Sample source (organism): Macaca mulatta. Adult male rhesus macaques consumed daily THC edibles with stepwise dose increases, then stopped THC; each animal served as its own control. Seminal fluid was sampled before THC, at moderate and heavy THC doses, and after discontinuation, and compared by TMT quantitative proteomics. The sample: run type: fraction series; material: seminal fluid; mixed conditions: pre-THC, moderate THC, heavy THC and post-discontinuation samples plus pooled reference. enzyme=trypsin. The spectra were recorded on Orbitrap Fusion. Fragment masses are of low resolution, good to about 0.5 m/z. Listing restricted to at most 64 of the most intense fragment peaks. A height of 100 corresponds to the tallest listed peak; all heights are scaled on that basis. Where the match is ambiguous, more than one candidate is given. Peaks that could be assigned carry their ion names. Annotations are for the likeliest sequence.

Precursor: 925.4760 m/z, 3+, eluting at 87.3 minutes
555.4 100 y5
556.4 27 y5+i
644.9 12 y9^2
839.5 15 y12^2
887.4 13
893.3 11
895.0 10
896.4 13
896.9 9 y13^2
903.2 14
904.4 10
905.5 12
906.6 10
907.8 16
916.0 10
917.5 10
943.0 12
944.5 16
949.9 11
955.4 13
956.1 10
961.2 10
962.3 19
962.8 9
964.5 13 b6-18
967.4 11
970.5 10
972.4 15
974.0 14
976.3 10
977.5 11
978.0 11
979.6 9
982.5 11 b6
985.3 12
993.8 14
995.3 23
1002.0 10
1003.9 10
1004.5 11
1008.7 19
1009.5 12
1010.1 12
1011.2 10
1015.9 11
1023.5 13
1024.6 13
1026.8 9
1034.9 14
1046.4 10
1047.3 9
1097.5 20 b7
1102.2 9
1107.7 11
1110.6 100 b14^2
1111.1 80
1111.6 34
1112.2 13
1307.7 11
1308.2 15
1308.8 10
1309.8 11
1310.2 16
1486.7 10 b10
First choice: [TMTpro]-LGSFSWDNC[Carbamidomethyl]DEGK[TMTpro]DPAVIR 90%
Mods: a TMTpro tag on the N-terminus, carbamidomethylation on C9 and a TMTpro tag on K13
Molecular formula: C109[13C]14H190N28[15N]4O38S
Monoisotopic mass: 2773.3991 Da
Residues the ladder does not order: L1-W6, N8-D10, E11-D14, P15-R19